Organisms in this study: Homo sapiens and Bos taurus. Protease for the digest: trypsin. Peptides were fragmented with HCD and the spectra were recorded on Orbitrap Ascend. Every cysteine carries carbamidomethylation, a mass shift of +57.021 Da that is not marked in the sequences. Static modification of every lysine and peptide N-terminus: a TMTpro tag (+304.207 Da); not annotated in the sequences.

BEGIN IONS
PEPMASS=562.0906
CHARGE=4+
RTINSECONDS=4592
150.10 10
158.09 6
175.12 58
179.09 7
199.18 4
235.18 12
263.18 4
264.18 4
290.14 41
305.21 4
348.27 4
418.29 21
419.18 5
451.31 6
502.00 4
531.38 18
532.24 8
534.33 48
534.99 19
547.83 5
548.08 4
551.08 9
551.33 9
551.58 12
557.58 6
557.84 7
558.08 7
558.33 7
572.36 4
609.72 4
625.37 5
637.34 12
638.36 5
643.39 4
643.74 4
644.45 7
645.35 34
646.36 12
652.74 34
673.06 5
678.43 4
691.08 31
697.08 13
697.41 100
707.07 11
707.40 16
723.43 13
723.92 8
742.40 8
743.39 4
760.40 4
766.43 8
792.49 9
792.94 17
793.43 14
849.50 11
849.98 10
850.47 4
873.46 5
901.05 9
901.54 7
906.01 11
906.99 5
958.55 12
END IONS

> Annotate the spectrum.
175.12 y1, 290.14 y2, 419.18 y3, 645.35 y5, 873.46 y7, 637.34 y10^2+, 418.29 b1, 531.38 b2, 644.45 b3, 534.33 b11^3+, 609.72 b13^3+, 652.74 b14^3+, 691.08 b15^3+, 158.09 y1-17, 742.40 y12-17^2+, 906.01 y15-17^2+, 678.43 b9-17^2+, 792.49 b11-17^2+, 557.58 precursor-18^4+, 557.84 precursor-17^4+, 305.21 cleaved tag, 558.08 precursor-17^4+ iso1, 558.33 precursor-17^4+ iso2

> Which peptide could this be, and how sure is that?
IILTARPFRLDLLEDR
Posterior probability: 90%

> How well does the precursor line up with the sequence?
+2.4 ppm, based on a calculated m/z of 562.0892.